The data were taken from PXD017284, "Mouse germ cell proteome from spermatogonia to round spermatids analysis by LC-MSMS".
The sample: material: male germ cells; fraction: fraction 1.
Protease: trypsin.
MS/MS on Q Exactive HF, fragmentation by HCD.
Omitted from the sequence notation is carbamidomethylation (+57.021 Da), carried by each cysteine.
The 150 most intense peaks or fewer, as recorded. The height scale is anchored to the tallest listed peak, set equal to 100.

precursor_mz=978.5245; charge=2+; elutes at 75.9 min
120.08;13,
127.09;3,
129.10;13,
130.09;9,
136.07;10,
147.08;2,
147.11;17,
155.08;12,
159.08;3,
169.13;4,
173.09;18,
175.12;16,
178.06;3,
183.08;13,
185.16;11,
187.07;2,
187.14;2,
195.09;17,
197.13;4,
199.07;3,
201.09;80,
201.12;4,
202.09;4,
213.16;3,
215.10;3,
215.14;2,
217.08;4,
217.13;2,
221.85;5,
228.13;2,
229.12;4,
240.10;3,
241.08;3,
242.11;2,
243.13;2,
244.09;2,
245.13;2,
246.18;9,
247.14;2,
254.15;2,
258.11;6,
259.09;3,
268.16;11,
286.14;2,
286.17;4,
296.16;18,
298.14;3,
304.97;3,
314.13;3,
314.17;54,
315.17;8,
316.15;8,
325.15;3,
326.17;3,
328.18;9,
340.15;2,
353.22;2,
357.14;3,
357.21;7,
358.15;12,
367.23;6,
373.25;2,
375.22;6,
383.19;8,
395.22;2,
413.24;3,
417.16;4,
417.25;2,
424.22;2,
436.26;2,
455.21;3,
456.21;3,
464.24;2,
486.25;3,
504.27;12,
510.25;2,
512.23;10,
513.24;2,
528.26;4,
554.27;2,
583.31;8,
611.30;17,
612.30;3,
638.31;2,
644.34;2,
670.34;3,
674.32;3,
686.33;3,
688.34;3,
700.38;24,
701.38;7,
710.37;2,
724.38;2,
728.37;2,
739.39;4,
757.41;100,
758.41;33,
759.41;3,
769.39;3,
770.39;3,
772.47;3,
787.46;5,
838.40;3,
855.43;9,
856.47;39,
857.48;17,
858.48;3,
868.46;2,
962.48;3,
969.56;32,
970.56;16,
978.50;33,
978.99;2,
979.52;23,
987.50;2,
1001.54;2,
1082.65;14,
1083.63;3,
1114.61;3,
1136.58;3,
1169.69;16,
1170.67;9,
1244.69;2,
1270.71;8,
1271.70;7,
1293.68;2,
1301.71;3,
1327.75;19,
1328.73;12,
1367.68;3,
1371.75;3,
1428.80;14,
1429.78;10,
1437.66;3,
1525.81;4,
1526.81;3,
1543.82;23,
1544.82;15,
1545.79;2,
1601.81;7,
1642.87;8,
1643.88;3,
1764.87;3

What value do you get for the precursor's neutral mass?
Neutral mass: 1955.034 Da; formula: (m/z − 1.00728) × 2.

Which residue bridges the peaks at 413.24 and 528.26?
For a gap of 115.02, the match is aspartate (D), with residue mass 115.03.

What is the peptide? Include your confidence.
1) EAIVDTGTSLLVGPVEEVK (prob. 0.99)

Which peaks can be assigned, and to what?
757.41,y7
201.09,b2
314.17,b3
856.47,y8
758.41,y7 isotope
969.56,y9
700.38,y6
1543.82,y15
1327.75,y13
296.16,b3-H2O
173.09,a2
857.48,y8 isotope
611.30,b6-H2O
147.11,y1
970.56,y9 isotope
1169.69,y11
1544.82,y15 isotope
1082.65,y10
1428.80,y14
183.08,b2-H2O
129.10,y1-H2O
504.27,y4
155.08,GP internal
185.16,IV-CO internal
246.18,y2
328.18,IVD internal
130.09,y1-NH3
383.19,GPVE internal
1642.87,y16
316.15,VDT internal
315.17,b3 isotope
1270.71,y12
701.38,y6 isotope
357.21,y3-H2O
367.23,LVGP internal
375.22,y3
1525.81,y15-H2O
197.13,PV internal
201.12,SL internal
286.17,a3
528.26,b5
169.13,PV-CO internal
217.08,DT internal
739.39,y7-H2O
202.09,b2 isotope
229.12,VE internal
199.07,DT-H2O internal
326.17,PVE internal
455.21,PVEE internal
486.25,y4-H2O
686.33,b7
1643.88,y16 isotope
759.41,y7 2nd isotope
213.16,IV internal
769.39,b8-H2O
127.09,GP-CO internal
259.09,EE internal
215.10,VD internal
413.24,b4
298.14,VDT-H2O internal
1526.81,y15-H2O isotope
159.08,TG internal
858.48,y8 2nd isotope
612.30,b6-H2O isotope
241.08,EE-H2O internal
353.22,VGPV internal
254.15,VGP internal
510.25,b5-H2O
395.22,b4-H2O
987.50,b10

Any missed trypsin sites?
None were missed.

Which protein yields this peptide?
Cathepsin D (Ctsd, P18242), residues 289 to 307; it is shared, with other genes numbering 1.

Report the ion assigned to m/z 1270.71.
The peak at m/z 1270.71 is y12: the last 12 residues (TSLLVGPVEEVK), charge 1+.